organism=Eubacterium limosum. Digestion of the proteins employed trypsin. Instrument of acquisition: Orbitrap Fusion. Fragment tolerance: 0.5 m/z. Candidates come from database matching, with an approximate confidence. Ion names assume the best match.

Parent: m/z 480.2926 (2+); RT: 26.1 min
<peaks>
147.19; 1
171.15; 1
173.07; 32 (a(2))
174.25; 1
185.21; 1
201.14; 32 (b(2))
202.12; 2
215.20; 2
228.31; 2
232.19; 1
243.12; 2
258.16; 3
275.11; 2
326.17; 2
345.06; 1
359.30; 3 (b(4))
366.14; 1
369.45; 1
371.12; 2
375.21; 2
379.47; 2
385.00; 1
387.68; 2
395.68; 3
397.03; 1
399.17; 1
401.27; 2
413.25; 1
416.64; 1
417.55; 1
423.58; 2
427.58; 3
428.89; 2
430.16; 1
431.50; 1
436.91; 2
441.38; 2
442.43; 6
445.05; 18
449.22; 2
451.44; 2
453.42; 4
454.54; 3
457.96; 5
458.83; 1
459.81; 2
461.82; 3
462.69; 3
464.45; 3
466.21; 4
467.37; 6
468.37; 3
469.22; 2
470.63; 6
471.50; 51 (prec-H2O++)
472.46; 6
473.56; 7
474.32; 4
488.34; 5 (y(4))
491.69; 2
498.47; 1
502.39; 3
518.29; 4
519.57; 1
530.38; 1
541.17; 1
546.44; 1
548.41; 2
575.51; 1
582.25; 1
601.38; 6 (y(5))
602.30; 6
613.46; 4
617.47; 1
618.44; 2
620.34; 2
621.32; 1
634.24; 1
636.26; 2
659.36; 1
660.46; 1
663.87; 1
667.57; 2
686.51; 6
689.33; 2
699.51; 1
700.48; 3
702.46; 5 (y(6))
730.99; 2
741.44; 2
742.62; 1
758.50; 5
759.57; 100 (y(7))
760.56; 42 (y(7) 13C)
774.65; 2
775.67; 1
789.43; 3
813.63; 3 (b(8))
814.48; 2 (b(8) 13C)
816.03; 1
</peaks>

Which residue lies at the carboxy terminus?
Residue: lysine (K).

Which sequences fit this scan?
TVGTLLVEK, confident

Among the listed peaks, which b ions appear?
b2, b4 and b8.